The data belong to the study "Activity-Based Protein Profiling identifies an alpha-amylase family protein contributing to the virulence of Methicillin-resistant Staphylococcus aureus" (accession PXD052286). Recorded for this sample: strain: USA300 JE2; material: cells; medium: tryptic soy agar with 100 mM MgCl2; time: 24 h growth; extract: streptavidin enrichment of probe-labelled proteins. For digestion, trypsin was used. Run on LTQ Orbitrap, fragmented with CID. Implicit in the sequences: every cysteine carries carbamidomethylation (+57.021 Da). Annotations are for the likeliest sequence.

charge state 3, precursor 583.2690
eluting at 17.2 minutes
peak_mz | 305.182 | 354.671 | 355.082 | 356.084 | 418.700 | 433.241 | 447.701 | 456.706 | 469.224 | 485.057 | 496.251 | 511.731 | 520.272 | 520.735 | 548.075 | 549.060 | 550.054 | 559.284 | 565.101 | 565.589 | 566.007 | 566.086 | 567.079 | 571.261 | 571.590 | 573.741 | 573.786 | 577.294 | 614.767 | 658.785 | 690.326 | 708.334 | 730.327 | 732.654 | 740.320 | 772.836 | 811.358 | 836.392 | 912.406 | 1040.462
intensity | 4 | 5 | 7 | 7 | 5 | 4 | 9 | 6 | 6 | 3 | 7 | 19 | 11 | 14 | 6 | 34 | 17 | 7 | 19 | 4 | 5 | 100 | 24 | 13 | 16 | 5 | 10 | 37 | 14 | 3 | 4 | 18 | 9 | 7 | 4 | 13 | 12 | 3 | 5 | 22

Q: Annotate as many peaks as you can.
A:
305.18 → y3
433.24 → y4
520.27 → y5
577.29 → y6
708.33 → y7
354.67 → y7 2+
836.39 → y8
418.70 → y8 2+
469.22 → y9 2+
496.25 → b5
740.32 → b7
811.36 → b8
912.41 → b9
1040.46 → b10
559.28 → y6-H2O
690.33 → y7-H2O
730.33 → y14-H2O 2+

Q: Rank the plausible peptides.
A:
  VGNPQDEATQMGSQTGK, almost certain

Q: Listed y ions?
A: y3, y4, y5, y6, y7, y8 and y9.

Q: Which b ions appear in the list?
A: b5, b7, b8, b9 and b10.

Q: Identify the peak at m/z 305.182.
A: m/z 305.182 corresponds to y3, i.e. the last 3 residues (TGK), charge 1+.